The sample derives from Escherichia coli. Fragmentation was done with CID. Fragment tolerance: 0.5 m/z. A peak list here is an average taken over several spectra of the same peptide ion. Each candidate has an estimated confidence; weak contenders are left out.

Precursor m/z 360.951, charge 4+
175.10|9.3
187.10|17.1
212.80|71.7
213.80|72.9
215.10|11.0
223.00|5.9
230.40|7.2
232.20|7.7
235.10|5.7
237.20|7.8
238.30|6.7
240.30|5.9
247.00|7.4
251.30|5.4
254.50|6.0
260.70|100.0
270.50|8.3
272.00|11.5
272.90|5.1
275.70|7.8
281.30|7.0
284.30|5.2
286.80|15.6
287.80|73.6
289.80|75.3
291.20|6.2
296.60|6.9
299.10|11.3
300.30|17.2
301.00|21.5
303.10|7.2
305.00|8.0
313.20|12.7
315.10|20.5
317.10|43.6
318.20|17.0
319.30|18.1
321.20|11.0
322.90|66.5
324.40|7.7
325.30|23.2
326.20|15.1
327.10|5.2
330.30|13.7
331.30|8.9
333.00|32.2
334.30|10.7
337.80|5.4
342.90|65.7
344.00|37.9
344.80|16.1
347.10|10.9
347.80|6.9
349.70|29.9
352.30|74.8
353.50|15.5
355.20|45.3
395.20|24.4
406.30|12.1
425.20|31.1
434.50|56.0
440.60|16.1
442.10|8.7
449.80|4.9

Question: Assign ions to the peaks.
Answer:
287.80: y2 +IR
342.90: y10+++
212.80: b2 +VI
434.50: y8++ or b9++

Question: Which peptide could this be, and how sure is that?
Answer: VISDSASAHSVVIR
Match confidence: 0.95
Other contenders: n/a